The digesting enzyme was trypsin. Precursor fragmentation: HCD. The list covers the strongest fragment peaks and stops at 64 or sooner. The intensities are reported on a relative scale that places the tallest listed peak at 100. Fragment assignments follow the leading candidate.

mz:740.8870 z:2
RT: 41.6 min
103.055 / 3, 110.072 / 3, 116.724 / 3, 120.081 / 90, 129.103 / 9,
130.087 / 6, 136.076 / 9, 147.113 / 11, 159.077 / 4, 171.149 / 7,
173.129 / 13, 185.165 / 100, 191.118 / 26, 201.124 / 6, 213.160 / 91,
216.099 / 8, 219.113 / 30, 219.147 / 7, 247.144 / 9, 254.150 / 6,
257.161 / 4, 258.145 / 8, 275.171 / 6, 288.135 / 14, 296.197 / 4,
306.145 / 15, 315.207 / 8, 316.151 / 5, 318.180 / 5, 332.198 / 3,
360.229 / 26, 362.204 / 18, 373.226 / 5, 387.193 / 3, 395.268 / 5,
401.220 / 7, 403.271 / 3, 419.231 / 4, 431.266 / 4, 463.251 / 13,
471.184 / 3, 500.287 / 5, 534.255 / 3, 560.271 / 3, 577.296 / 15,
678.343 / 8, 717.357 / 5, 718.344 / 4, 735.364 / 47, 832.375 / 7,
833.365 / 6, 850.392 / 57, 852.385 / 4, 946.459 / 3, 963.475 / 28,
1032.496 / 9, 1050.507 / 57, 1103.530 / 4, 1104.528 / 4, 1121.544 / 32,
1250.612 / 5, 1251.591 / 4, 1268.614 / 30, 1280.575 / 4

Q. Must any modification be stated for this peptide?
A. None to report.

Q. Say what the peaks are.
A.
mz,ion
185.17,a2
213.16,b2
120.08,immonium F
850.39,y8
1050.51,y10
735.36,y7
1121.54,y11
1268.61,y12
219.11,int FA
963.48,y9
360.23,b3
191.12,int FA-CO
362.20,y3
577.30,y5
306.15,int FAS
288.14,int FAS-H2O
463.25,y4
173.13,int SL-CO
147.11,y1
1032.50,y10-H2O
129.10,y1-H2O
247.14,int VF
216.10,int TN
678.34,y6
258.15,y2-NH3
832.38,y8-H2O
201.12,int SL
275.17,y2
833.37,y8-NH3
130.09,y1-NH3
1250.61,y12-H2O
318.18,int VFA
717.36,y7-H2O
500.29,b5-H2O
316.15,int SLD
718.34,y7-NH3
257.16,y2-H2O
431.27,b4
1104.53,y11-NH3
1251.59,y12-NH3
419.23,int FASL
1103.53,y11-H2O
159.08,int AS
403.27,a4
560.27,y5-NH3

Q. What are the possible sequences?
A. LVFASLDGTNTSQK (99%)

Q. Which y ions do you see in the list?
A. y1, y2, y3, y4, y5, y6, y7, y8, y9, y10, y11 and y12.

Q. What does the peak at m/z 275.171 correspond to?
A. For m/z 275.171, the assignment is y2: the last 2 residues (QK), charge 1+.